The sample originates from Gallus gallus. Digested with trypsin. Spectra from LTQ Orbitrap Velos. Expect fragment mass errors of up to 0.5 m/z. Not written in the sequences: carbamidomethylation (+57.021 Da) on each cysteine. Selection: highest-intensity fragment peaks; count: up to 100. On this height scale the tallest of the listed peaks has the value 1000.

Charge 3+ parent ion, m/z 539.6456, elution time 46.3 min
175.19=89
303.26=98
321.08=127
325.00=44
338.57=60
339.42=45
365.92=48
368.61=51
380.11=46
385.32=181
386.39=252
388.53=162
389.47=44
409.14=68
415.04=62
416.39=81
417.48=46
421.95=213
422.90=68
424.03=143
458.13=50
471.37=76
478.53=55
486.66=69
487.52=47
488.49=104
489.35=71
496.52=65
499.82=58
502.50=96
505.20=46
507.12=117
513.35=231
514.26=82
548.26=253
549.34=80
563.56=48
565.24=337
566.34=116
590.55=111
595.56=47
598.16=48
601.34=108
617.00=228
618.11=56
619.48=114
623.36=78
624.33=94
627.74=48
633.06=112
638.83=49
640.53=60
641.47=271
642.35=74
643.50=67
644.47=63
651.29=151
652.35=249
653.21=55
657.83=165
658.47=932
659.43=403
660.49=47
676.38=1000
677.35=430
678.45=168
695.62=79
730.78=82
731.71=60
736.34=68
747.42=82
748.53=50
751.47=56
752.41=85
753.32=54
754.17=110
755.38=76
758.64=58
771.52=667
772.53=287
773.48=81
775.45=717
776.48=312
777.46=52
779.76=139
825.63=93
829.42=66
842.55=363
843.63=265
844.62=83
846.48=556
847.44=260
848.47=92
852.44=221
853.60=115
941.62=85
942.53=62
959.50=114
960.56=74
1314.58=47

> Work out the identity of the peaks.
175.19 (y1 +R), 303.26 (y2 +K), 416.39 (y3 +L), 658.47 (y5 +QN), 771.52 (y6 +L), 386.39 (y6^2), 842.55 (y7 +A), 421.95 (y7^2), 941.62 (y8 +V), 617.00 (y10^2 +YQ), 385.32 (b3 +RLD), 548.26 (b4 +Y), 676.38 (b5 +Q), 775.45 (b6 +V), 388.53 (b6^2), 846.48 (b7 +A), 424.03 (b7^2), 959.50 (b8 +L), 601.34 (b10^2 +QN), 657.83 (b11^2 +L), 513.35 (y4-17), 641.47 (y5-17), 829.42 (b7-17), 514.26 (y4-17+i), 549.34 (b4+i), 642.35 (y5-17+i), 659.43 (y5+i), 677.35 (b5+i), 772.53 (y6+i), 776.48 (b6+i), 847.44 (b7+i), 960.56 (b8+i)

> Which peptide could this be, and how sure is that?
RLDYQVALQNLKR - 0.99